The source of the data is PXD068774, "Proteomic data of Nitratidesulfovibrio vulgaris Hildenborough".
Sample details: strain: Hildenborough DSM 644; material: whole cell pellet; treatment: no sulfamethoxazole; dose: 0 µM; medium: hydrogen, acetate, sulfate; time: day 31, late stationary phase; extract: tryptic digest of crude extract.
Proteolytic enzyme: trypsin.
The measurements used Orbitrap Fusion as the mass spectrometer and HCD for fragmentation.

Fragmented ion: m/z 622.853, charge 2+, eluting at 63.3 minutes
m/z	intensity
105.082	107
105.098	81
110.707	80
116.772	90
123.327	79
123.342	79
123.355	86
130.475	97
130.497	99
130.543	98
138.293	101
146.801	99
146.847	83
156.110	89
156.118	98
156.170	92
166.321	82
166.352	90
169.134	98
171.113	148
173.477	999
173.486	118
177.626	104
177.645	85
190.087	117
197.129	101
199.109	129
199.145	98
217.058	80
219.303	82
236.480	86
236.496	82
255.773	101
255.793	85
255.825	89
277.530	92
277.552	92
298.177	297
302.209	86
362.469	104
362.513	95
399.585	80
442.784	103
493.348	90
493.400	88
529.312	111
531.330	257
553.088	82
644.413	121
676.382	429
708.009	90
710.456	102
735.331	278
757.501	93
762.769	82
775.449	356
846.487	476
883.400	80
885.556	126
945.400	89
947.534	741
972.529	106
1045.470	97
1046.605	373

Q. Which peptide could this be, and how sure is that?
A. TPVTAVFGPTVR
Confidence: 99%
Alternative assignments: none

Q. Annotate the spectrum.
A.
171.113  a2
199.109  b2
298.177  b3
529.312  y5
676.382  y6
775.449  y7
846.487  y8
947.534  y9
1046.605  y10

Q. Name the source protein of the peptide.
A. Heptosyltransferase family protein (DVU_1055, Q72D74), residues 274 to 285.

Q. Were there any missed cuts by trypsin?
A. None were missed.

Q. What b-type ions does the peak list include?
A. b2 and b3.

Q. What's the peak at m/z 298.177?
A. m/z 298.177 represents b3, namely the first 3 residues (TPV), charge 1+.